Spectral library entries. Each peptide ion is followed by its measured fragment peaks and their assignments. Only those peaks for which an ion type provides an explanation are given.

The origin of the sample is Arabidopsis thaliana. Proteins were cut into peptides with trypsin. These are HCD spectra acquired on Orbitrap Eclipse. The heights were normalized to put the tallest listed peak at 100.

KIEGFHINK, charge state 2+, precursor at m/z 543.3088
84.081/59 [imm. K-NH3]
129.104/100 [y1-H2O]
261.157/22 [y2]
511.302/13 [y4]
534.809/25 [prec-NH3^2]
825.472/17 [b7]
844.445/42 [y7]
957.518/25 [y8]
Confidence: 0.99

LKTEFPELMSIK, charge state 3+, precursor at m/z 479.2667
102.055/8 [imm. E]
104.052/9 [imm. M]
120.080/88 [imm. F]
129.101/69 [y1-H2O]
130.085/20 [y1-NH3]
147.112/48 [y1]
199.107/22 [internal PE-CO]
203.102/12 [internal TE-CO]
217.135/7 [internal FP-CO]
219.081/8 [internal MS]
227.102/36 [internal PE]
231.096/34 [internal TE]
242.185/22 [b2]
243.133/6 [internal EL]
245.129/11 [internal FP]
260.196/28 [y2]
287.170/9 [y5-H2O^2]
287.664/9 [y5-NH3^2]
296.178/26 [y5^2]
314.152/23 [internal LMS-H2O]
322.175/7 [internal PEL-H2O]
332.162/19 [internal LMS]
340.185/16 [internal PEL]
347.228/56 [y3]
378.164/33 [internal TEF]
400.222/18 [y7-H2O^2]
409.227/69 [y7^2]
472.278/12 [b4]
506.257/16 [internal KTEF]
558.260/10 [internal PELMS]
573.341/10 [y5-H2O]
591.353/100 [y5]
601.332/19 [b5-H2O]
619.343/37 [b5]
653.338/11 [y11-NH3^2]
702.386/26 [y6-H2O]
720.394/58 [y6]
817.446/65 [y7]
845.435/23 [b7]
964.516/8 [y8]
Confidence: 0.99